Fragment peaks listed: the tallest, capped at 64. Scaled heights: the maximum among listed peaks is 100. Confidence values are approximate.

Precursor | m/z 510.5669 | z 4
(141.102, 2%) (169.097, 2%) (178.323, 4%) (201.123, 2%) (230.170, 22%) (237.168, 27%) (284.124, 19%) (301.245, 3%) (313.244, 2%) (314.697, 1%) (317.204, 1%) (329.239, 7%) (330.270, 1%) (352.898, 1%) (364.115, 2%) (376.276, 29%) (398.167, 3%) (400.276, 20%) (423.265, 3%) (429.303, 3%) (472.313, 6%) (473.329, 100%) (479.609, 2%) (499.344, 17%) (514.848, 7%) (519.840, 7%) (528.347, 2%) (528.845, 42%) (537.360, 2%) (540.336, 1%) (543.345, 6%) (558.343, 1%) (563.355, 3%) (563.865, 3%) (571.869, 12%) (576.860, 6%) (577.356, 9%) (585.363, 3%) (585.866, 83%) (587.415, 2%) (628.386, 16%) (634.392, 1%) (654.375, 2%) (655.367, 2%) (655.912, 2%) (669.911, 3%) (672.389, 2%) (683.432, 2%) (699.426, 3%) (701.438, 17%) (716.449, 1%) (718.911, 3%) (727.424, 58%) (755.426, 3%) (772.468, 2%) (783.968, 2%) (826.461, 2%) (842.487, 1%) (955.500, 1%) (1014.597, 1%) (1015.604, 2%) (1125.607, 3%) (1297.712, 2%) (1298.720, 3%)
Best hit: [+229.1629]-VAVEAK[+229.1629]NPADLPK[+229.1629]
Confidence: 99%
Molecular formula: C84[13C]12H162N19[15N]3O25 | Mass error: -0.5 ppm | Explained intensity: 86% | Protein match: Elongation factor 2 (EEF2, P13639) | Protein positions: 507-519 | Taxon: Homo sapiens | Measured neutral mass: 2038.238 Da | Residues the ladder does not order: none
Labelled peaks:
int(PA-CO): 141.102
int(PA): 169.097
whole tag: 230.170
y2²⁺: 237.168
int(PAD): 284.124
a1: 301.245
b1: 329.239
y1: 376.276
int(NPAD): 398.167
b2: 400.276
int(AK[+229.1629]): 429.303
y2: 473.329
b3: 499.344
b6-H2O²⁺: 519.840
b6²⁺: 528.845
int(EAK[+229.1629]-H2O): 540.336
int(AK[+229.1629]N): 543.345
int(EAK[+229.1629]): 558.343
b7-H2O²⁺: 576.860
b7-NH3²⁺: 577.356
b7²⁺: 585.866
b4: 628.386
b8²⁺: 634.392
b9²⁺: 669.911
int(EAK[+229.1629]N): 672.389
y4-H2O: 683.432
b5: 699.426
y4: 701.438
b10-NH3²⁺: 718.911
b10²⁺: 727.424
b11²⁺: 783.968

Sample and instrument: Species: Homo sapiens. Conditions of this sample: material: cultured cells. Protease used: trypsin. Instrument: Orbitrap Fusion Lumos, HCD.